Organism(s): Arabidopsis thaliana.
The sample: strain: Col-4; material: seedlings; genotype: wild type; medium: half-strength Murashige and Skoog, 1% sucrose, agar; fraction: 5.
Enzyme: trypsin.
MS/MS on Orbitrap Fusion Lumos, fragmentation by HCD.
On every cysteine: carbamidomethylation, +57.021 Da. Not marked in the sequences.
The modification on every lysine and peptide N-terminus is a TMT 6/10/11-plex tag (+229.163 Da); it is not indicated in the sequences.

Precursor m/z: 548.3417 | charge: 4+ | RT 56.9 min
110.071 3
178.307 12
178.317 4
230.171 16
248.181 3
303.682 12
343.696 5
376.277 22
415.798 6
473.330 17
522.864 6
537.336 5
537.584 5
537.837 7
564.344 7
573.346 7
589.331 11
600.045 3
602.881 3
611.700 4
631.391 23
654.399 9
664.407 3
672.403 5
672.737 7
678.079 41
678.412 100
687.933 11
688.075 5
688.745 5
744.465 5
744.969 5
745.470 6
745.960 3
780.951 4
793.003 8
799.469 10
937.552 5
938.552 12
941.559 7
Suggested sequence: YGRPLLGCTIKPK
Confidence: 0.99
Modifications: only the fixed ones; Formula: C92[13C]12H175N22[15N]3O23S; Error: +2.3 ppm; Intensity explained: 37%; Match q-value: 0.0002; Order taken from the database: G2-R3, P4-L5, T9-I10
What each peak is:
110.071 3 none
178.307 12 none
178.317 4 none
230.171 16 whole tag
248.181 3 none
303.682 12 b3++
343.696 5 b4-NH3++
376.277 22 y1
415.798 6 y3++
473.330 17 y2
522.864 6 y5++
537.336 5 none
537.584 5 none
537.837 7 none
564.344 7 none
573.346 7 b11+++
589.331 11 b3-NH3
600.045 3 y12+++
602.881 3 y6++
611.700 4 none
631.391 23 y7++
654.399 9 none
664.407 3 none
672.403 5 none
672.737 7 none
678.079 41 none
678.412 100 none
687.933 11 y8++
688.075 5 none
688.745 5 none
744.465 5 none
744.969 5 none
745.470 6 none
745.960 3 none
780.951 4 none
793.003 8 y10++
799.469 10 b5-NH3
937.552 5 none
938.552 12 none
941.559 7 none